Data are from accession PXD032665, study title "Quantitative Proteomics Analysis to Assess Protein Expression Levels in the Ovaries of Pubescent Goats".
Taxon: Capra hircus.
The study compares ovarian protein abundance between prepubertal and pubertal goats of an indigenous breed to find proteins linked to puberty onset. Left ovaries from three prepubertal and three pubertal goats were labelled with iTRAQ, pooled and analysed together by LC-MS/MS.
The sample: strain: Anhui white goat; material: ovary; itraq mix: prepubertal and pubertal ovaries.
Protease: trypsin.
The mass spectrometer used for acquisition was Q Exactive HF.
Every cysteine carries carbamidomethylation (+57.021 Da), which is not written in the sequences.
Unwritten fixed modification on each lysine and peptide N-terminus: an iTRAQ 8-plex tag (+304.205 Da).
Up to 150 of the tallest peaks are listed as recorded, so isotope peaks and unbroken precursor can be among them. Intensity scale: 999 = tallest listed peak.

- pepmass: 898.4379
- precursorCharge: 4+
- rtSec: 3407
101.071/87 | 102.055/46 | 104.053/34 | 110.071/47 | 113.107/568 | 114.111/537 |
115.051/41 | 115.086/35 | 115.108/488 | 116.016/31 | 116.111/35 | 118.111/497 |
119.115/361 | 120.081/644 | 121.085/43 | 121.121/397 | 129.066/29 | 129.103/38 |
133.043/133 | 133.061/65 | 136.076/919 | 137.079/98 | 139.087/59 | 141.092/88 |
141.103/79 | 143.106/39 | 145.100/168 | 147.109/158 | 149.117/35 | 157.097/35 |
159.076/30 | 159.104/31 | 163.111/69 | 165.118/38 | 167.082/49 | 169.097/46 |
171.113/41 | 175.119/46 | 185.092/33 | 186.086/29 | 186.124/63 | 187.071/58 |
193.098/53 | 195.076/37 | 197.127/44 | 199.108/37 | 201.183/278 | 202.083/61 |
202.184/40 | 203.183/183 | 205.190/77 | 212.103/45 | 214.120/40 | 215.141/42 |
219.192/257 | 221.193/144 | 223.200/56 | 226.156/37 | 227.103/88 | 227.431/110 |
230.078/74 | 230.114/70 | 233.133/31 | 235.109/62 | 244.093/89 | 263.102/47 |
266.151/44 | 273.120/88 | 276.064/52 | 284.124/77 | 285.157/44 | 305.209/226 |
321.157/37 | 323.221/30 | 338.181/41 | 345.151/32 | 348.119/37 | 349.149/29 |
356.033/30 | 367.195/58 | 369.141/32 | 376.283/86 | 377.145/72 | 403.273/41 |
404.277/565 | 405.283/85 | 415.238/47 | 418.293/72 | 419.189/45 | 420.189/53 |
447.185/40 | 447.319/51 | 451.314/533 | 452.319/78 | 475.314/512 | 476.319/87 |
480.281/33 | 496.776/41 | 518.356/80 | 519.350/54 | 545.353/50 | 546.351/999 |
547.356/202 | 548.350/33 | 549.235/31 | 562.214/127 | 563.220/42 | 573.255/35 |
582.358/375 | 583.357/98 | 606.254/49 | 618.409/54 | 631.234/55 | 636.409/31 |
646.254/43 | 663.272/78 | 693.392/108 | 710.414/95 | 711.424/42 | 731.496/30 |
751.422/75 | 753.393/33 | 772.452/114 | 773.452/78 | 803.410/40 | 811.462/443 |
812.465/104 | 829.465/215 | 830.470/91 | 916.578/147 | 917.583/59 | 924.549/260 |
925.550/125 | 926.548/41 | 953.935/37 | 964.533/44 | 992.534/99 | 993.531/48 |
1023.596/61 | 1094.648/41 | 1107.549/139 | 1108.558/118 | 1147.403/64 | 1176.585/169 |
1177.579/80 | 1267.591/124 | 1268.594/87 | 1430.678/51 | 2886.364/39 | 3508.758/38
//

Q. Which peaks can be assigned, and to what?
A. 451.314 y(1), 582.358 y(2), 710.414 y(3), 811.462 y(4), 924.549 y(5), 1023.596 y(6), 1094.648 y(7), 404.277 b(1), 475.314 b(2), 546.351 b(3), 772.452 b(5), 829.465 b(6), 992.534 b(7), 1107.549 b(8), 1267.591 b(9), 1430.678 b(10), 693.392 y(3)-NH3, 376.283 a(1), 447.319 a(2), 518.356 a(3), 964.533 a(7), 115.051 int. GG, 129.103 int. VG-CO, 141.103 int. AP-CO, 157.097 int. VG, 159.076 int. EG-CO, 169.097 int. AP, 171.113 int. AV, 186.086 int. NA, 187.071 int. EG, 199.108 int. PE-CO, 202.083 int. SN, 212.103 int. TQ-H2O, 227.103 int. PE, 230.078 int. DN, 230.114 int. TQ, 235.109 int. FS, 244.093 int. GGE, 263.102 int. FD, 273.120 int. SNA, 276.064 int. DC, 284.124 int. PEG, 285.157 int. NAV, 349.149 int. FSN, 377.145 int. FDN, 420.189 int. FSNA, 447.185 int. PEGY, 562.214 int. PEGYD, 101.071 imm Q, 102.055 imm E, 104.053 imm M, 133.043 imm C(cam), 136.076 imm Y, 305.209 intact tag, 113.107 reporter, 114.111 reporter, 115.108 reporter, 116.111 reporter, 118.111 reporter, 119.115 reporter, 121.121 reporter, 137.079 imm Y M+1, 405.283 b(1) M+1, 452.319 y(1) M+1, 476.319 b(2) M+1, 547.356 b(3) M+1, 563.220 int. PEGYD M+1, 583.357 y(2) M+1, 711.424 y(3) M+1, 773.452 b(5) M+1, 812.465 y(4) M+1, 830.470 b(6) M+1, 925.550 y(5) M+1, 926.548 y(5) M+2, 993.531 b(7) M+1, 1108.558 b(8) M+1, 1268.594 b(9) M+1

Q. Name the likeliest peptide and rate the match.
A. VAAPEGYDCYFDNVGGEFSNAVITQMK (confidence 99%)

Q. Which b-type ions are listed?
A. b1, b2, b3, b5, b6, b7, b8, b9 and b10.

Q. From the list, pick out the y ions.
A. y1, y2, y3, y4, y5, y6 and y7.